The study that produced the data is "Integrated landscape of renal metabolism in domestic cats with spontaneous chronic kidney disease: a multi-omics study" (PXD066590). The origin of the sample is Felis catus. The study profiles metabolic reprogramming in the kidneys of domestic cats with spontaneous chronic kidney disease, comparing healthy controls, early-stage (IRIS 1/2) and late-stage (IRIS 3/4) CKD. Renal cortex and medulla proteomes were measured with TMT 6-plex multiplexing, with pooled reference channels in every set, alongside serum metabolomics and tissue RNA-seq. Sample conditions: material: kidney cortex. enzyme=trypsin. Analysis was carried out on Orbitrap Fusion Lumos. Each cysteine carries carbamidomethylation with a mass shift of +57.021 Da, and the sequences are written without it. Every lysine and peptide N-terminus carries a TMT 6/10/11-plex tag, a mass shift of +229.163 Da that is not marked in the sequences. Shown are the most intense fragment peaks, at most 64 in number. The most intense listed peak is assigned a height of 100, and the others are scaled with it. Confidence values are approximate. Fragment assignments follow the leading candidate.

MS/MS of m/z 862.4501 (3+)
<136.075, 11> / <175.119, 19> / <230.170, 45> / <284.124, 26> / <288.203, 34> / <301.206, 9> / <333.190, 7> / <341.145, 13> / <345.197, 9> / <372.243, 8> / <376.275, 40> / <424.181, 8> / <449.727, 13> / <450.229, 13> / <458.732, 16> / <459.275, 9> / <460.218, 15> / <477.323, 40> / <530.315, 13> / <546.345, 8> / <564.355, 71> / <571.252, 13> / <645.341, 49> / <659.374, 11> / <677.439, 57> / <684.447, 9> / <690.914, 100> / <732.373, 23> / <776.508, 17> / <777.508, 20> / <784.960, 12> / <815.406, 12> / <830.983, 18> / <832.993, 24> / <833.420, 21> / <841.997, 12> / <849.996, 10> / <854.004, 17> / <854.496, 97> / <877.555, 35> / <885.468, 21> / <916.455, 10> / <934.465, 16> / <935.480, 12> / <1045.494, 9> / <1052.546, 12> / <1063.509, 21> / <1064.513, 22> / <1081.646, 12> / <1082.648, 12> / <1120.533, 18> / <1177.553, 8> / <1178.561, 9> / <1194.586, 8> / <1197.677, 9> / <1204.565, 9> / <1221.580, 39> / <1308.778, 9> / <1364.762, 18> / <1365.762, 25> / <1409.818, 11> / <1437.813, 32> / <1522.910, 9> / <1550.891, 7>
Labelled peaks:
m/z 376.28: y1 +K
m/z 477.32: y2 +T
m/z 564.36: y3 +S
m/z 677.44: y4 +L
m/z 776.51: y5 +V
m/z 877.56: y6 +T
m/z 1081.65: y8 +GF
m/z 1364.76: y11 +PAD
m/z 301.21: b1 +A
m/z 372.24: b2 +A
m/z 459.28: b3 +S
m/z 530.32: b4 +A
m/z 645.34: b5 +D
m/z 732.37: b6 +S
m/z 833.42: b7 +T
m/z 934.47: b8 +T
m/z 1063.51: b9 +E
m/z 1120.53: b10 +G
m/z 1221.58: b11 +T
m/z 546.35: y3-H2O
m/z 815.41: b7-H2O
m/z 916.46: b8-H2O
m/z 1045.49: b9-H2O
m/z 284.12: int. PAD
m/z 341.15: int. PADG
m/z 230.17: tag ion
m/z 1064.51: b9 isotope
m/z 1082.65: y8 isotope
m/z 1365.76: y11 isotope
Putative peptide: AASADSTTEGTPADGFTVLSTK (99%)
Modified residues: only the fixed ones | Molecular formula: C105[13C]8H183N25[15N]2O41 | Share of listed intensity explained: 52% | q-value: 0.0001 | Measured neutral mass: 2584.328 Da | Order taken from the database: P12-D14, G15-F16